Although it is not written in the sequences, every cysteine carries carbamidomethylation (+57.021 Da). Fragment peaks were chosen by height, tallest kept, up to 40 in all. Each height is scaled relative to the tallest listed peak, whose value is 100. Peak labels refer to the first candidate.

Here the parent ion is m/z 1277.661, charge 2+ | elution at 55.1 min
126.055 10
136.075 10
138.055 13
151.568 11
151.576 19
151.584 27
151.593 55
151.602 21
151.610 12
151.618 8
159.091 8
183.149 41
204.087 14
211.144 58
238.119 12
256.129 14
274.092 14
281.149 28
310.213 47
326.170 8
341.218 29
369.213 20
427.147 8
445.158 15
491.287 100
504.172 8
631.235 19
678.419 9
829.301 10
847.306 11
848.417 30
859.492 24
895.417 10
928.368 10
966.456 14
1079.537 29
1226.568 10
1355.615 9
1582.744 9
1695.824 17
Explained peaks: 281.15 (y(2) +VY); 491.29 (y(4) +PI); 859.49 (y(8)); 895.42 (b(8)); 966.46 (b(9) +A); 1079.54 (b(10) +I); 1226.57 (b(11) +M[+15.9949]); 1355.62 (b(12) +E); 1582.74 (b(14) +LN); 1695.82 (b(15) +L); 848.42 (b(15)^2); 238.12 (internal-PTG-18); 256.13 (internal-PTG); 310.21 (internal-PIV); 341.22 (internal-LNL); 369.21 (internal-LPTG); 136.08 (immonium Y)
Leading candidate: HLEGLSEEAIM[+15.9949]ELNLPTGIPIVY
Probability: 90%
Modifications: oxidation on M11
Calculated mass: 2553.3036 Da
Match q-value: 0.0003
Protein: Phosphoglycerate mutase 1 (PGAM1, P18669)
Species: Homo sapiens
Precursor neutral mass: 2553.307 Da

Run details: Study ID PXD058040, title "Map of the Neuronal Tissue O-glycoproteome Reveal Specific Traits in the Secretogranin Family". Species: Homo sapiens. Recorded for this sample: strain: SH-SY5Y; material: conditioned culture medium (secretome); genotype: wild type; medium: serum-free RPMI. The proteins were cleaved with trypsin. Instrument used: Orbitrap Fusion. Fragmentation used: HCD.